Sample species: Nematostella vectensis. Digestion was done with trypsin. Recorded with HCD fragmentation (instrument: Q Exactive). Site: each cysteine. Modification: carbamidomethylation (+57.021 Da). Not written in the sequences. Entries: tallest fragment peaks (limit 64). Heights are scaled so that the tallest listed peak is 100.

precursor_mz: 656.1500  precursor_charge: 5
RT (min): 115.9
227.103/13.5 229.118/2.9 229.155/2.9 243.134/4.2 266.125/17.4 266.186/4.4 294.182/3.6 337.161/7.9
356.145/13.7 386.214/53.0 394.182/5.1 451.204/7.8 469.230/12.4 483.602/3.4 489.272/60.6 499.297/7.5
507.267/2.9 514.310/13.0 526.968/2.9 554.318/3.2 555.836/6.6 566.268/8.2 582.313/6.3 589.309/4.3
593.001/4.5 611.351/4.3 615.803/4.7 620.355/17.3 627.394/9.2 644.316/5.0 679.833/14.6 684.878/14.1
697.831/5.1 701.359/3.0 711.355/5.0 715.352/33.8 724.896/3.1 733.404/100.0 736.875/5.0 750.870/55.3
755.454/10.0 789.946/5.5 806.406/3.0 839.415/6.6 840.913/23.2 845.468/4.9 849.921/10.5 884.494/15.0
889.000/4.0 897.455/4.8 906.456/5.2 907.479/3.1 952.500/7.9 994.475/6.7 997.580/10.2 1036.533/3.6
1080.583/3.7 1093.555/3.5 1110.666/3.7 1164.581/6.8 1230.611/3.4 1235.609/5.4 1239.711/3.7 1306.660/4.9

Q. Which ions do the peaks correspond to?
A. [(386.21, "y4+"), (514.31, "y5+"), (627.39, "y6+"), (755.45, "y7+"), (884.49, "y8+"), (997.58, "y9+"), (499.30, "y9++"), (1110.67, "y10+"), (555.84, "y10++"), (1239.71, "y11+"), (620.36, "y11++"), (684.88, "y12++"), (733.40, "y13++"), (489.27, "y13+++"), (789.95, "y14++"), (526.97, "y14+++"), (889.00, "y16++"), (593.00, "y16+++"), (266.13, "b3+"), (337.16, "b4+"), (394.18, "b5+"), (451.20, "b6+"), (994.48, "b11+"), (566.27, "b12++"), (1230.61, "b13+"), (615.80, "b13++"), (644.32, "b14++"), (679.83, "b15++"), (715.35, "b16++"), (750.87, "b17++"), (849.92, "b19++"), (906.46, "b20++"), (611.35, "y11-H2O++"), (724.90, "y13-NH3++"), (840.91, "b19-H2O++"), (897.46, "b20-H2O++"), (227.10, "int PE"), (243.13, "int EL"), (356.15, "int PEE"), (469.23, "int LPEE"), (582.31, "int PEELL"), (711.36, "int PEELLE")]

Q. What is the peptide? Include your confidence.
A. GHAAGGPFDAIHVGAAAPTLPEELLEQLKPGGR [0.99]

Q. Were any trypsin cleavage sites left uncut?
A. None present.

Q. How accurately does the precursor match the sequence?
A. The calculated m/z comes out at 656.1483, for an error of +2.6 ppm.

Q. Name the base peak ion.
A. Identity of m/z 733.404: y13++ - the last 13 residues (PEELLEQLKPGGR), charge 2+.

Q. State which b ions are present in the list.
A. b3, b4, b5, b6, b11, b12, b13, b14, b15, b16, b17, b19 and b20.